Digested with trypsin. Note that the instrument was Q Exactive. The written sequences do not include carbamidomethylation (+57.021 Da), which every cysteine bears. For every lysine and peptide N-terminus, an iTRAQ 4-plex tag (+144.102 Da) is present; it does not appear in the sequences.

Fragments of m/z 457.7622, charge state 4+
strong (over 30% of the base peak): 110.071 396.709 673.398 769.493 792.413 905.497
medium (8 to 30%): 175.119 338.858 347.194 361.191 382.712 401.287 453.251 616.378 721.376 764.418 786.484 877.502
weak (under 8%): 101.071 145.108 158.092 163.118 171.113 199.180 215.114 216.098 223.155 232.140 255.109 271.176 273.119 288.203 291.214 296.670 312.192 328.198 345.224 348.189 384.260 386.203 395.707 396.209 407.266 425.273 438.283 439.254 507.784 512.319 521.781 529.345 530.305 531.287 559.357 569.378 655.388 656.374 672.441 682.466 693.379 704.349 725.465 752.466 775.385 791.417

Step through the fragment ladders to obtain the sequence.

With m/z 457.7622 and charge 4+, the precursor has a neutral mass of 1827.020 Da.

The y series is read from the C-terminus and starts from water plus a proton (19.018):
y1 175.119: +156.101 = R
y2 288.203: +113.084 = L/I
y3 401.287: +113.084 = L/I
y4 529.345: +128.058 = Q
y5 616.378: +87.033 = S
y6 673.398: +57.020 = G
y7 786.484: +113.086 = L/I
Last y ion to whole peptide (MH+): 1041.54 = unidentified residues

Take a proton (1.007) as the start and read the b series from the N-terminus:
b? 721.376: +720.369 = unidentified residues
b? 792.413: +71.037 = A
b? 905.497: +113.084 = L/I

b 905.497 plus y 786.484 differs from the neutral mass plus two protons by 137.05 = H

Putting the steps together: [gap 720.369]ALHLGSQLLR. This is not a full sequence. L is written for L/I.

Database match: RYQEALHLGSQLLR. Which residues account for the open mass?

Gap 720.369 -> [+144.1021]-RYQE (720.368)
Its calculated mass is 1827.024 Da, and the precursor gives 1827.020.

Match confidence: 99%
Peaks accounted for:
101.071 → imm. Q
110.071 → imm. H
145.108 → intact tag
158.092 → y1-NH3+
171.113 → LG internal
175.119 → y1+
216.098 → SQ internal
255.109 → GSQ-H2O internal
271.176 → y2-NH3+
273.119 → GSQ internal
288.203 → y2+
296.670 → b3++
328.198 → y6-H2O++
348.189 → b7+++
361.191 → b4++
382.712 → y13++++
384.260 → y3-NH3+
386.203 → LGSQ internal
396.709 → b5++
401.287 → y3+
453.251 → b6++
512.319 → y4-NH3+
521.781 → b7++
529.345 → y4+
616.378 → y5+
655.388 → y6-H2O+
656.374 → y6-NH3+
673.398 → y6+
693.379 → a4+
704.349 → b4-NH3+
721.376 → b4+
764.418 → y13++
775.385 → b5-NH3+
786.484 → y7+
792.413 → b5+
877.502 → a6+
905.497 → b6+